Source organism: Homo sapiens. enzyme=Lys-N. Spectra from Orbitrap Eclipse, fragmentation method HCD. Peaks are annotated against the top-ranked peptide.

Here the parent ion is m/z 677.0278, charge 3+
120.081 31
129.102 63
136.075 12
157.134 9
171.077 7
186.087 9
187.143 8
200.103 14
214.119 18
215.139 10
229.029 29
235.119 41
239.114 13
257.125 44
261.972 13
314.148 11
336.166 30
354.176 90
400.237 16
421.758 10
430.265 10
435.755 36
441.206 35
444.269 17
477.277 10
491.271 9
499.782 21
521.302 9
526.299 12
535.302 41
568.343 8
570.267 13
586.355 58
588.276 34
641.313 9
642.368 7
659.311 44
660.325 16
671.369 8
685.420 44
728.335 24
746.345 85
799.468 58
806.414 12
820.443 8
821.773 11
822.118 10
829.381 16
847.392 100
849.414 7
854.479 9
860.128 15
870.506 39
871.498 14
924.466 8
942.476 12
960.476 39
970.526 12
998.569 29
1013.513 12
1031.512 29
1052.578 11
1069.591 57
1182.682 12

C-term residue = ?
T, that is, threonine.

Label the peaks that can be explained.
120.081 is F immonium; 186.087 is NA internal; 187.143 is LT-CO internal; 200.103 is AQ internal; 214.119 is VN internal; 215.139 is LT internal; 235.119 is PH internal; 239.114 is y2-H2O; 257.125 is y2; 314.148 is NAQ internal; 336.166 is y3-H2O; 354.176 is y3; 400.237 is b8(2+); 430.265 is b4; 435.755 is b9(2+); 441.206 is y4; 491.271 is b10-NH3(2+); 499.782 is b10(2+); 526.299 is b11-H2O(2+); 535.302 is b11(2+); 568.343 is b6-H2O; 570.267 is y5-H2O; 586.355 is b6; 588.276 is y5; 642.368 is b13(2+); 659.311 is y6; 685.420 is b7; 728.335 is y7-H2O; 746.345 is y7; 799.468 is b8; 829.381 is y8-H2O; 847.392 is y8; 870.506 is b9; 960.476 is y9; 998.569 is b10; 1031.512 is y10; 1052.578 is b11-NH3; 1069.591 is b11; 1182.682 is b12

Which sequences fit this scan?
KSLTGVVNAQALTSAFSPHT (confident)

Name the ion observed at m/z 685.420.
The ion at m/z 685.420 is b7, corresponding to the first 7 residues (KSLTGVV), charge 1+.

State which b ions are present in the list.
b4, b6, b7, b8, b9, b10, b11, b12 and b13.

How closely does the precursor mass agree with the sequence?
Theoretical m/z = 677.0286, thus error = -1.2 ppm.